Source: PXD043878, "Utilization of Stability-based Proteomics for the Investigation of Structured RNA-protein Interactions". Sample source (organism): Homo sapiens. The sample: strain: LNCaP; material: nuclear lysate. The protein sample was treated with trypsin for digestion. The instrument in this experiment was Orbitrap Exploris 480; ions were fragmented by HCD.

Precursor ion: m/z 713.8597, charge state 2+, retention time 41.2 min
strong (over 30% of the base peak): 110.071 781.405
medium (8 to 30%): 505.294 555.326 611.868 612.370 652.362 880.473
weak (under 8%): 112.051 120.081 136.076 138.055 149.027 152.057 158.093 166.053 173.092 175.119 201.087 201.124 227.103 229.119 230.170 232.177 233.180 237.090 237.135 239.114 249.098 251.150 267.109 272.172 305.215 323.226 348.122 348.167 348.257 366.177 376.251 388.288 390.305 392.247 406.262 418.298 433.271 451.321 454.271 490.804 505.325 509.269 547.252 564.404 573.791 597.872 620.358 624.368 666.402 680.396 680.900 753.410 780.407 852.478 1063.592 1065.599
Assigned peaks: [(110.071, "immonium H"), (120.081, "immonium F"), (136.076, "immonium Y"), (201.124, "internal EV-CO"), (229.119, "internal EV"), (237.135, "internal VH"), (239.114, "internal HE-CO"), (249.098, "internal HE-H2O"), (267.109, "internal HE"), (305.215, "tag ion"), (348.167, "internal EVH-H2O"), (348.257, "a1"), (366.177, "internal EVH"), (376.251, "b1"), (505.294, "b2"), (509.269, "b6²⁺"), (547.252, "y4"), (573.791, "b7²⁺"), (624.368, "a3"), (652.362, "b3"), (753.410, "a4"), (781.405, "b4"), (852.478, "a5"), (880.473, "b5")]
Proposed sequence: [+304.2071]-AEFEVHEVY
Confidence: 0.98
Runners-up: none found
PTMs: a TMTpro tag on the N-terminus; Share of listed intensity explained: 64%; Protein match: Proliferation-associated protein 2G4 (PA2G4, Q9UQ80); Location: 216-224; Measured neutral mass: 1425.705 Da; Specificity: one end was not made by the enzyme